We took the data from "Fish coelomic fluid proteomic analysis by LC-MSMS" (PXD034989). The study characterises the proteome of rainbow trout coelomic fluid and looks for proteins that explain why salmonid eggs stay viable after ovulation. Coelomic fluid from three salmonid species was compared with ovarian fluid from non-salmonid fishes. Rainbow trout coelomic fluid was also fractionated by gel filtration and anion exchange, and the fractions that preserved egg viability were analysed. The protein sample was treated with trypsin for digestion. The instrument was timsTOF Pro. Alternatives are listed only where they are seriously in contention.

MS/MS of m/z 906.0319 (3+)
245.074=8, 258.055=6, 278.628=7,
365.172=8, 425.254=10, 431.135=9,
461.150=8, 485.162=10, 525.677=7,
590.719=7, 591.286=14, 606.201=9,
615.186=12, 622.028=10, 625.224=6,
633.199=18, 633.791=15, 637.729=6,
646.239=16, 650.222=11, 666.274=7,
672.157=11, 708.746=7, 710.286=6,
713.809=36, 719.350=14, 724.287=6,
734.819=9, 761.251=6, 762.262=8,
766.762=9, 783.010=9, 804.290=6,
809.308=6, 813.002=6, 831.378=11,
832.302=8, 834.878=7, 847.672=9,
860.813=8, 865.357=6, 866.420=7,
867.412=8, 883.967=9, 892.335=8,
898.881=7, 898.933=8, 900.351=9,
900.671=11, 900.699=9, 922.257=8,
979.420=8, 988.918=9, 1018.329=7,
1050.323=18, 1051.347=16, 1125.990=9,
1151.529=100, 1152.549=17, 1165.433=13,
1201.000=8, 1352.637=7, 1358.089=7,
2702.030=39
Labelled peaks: 461.150 is SDEE internal, 591.286 is y5, 615.186 is b6-H2O, 633.199 is b6, 719.350 is y6, 761.251 is b7, 866.420 is y7, 900.351 is precursor-NH3+++, 1050.323 is b9, 1151.529 is y10
Rank 1: DGSDEEQC(cam)ELQC(cam)NPGMFQC(cam)VQGK
Assignment confidence: 90%
Mass error: +2.6 ppm
Bonds covered: 7 of 22
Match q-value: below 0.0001